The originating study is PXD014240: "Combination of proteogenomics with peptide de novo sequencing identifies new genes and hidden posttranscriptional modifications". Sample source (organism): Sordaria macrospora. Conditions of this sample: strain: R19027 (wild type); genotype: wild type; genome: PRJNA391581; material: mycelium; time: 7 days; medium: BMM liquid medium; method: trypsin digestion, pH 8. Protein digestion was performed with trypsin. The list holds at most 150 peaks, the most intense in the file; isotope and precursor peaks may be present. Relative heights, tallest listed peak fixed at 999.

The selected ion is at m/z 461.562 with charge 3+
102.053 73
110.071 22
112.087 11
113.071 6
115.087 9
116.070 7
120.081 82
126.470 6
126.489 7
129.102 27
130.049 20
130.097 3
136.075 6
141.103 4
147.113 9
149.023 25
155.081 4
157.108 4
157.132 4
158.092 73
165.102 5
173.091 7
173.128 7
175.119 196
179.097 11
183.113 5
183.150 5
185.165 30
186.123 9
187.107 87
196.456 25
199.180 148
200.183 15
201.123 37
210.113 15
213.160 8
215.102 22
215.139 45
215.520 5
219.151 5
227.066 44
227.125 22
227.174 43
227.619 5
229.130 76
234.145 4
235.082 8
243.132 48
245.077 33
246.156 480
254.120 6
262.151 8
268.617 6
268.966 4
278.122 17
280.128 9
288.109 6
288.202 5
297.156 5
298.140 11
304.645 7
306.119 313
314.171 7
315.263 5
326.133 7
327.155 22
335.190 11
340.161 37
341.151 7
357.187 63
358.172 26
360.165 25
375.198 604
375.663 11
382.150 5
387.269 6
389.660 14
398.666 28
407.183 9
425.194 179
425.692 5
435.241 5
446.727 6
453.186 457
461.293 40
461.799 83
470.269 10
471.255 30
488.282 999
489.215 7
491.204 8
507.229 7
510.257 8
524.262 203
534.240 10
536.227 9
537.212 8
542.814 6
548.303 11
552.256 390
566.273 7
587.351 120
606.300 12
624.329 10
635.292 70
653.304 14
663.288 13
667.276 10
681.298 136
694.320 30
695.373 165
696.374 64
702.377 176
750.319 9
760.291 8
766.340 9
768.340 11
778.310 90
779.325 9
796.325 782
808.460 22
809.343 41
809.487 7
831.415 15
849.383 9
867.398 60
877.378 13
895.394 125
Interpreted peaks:
102.053	imm. E
110.071	imm. H
112.087	imm. R-NH3
120.081	imm. F
157.108	y1-H2O
158.092	y1-NH3
175.119	y1
179.097	y3-H2O^2
185.165	VL-CO internal
187.107	DV-CO internal
213.160	VL internal
215.102	DV internal
215.139	LE-CO internal
227.066	ED-H2O internal
229.130	y2-NH3
235.082	D[Dehydrated]H internal
243.132	LE internal
245.077	ED internal
246.156	y2
278.122	a3
288.109	b3-H2O
306.119	b3
314.171	LEA internal
341.151	b6^2
357.187	y3-H2O
358.172	y3-NH3
375.198	y3
382.150	D[Dehydrated]HF internal
389.660	b7-H2O^2
398.666	b7^2
425.194	a4
453.186	b4
470.269	y4-H2O
471.255	y4-NH3
488.282	y4
524.262	a5
534.240	b5-H2O
552.256	b5
587.351	y5
653.304	a6
663.288	b6-H2O
681.298	b6
702.377	y6
778.310	b7-H2O
796.325	b7
831.415	y7
867.398	a8
877.378	b8-H2O
895.394	b8
What it could be:
- AD[Dehydrated]HFVEDVLEAR	85%
Modifications: dehydration on D2
Formula: C61H91N17O20
Theoretical neutral mass: 1381.6626 Da
Intensity explained: 82%
Bond coverage: 9 of 11
Protein match: glycine--tRNA ligase (SMACR_08842, A0A8S8ZGD1)
Location: 178-189
Organism: Sordaria macrospora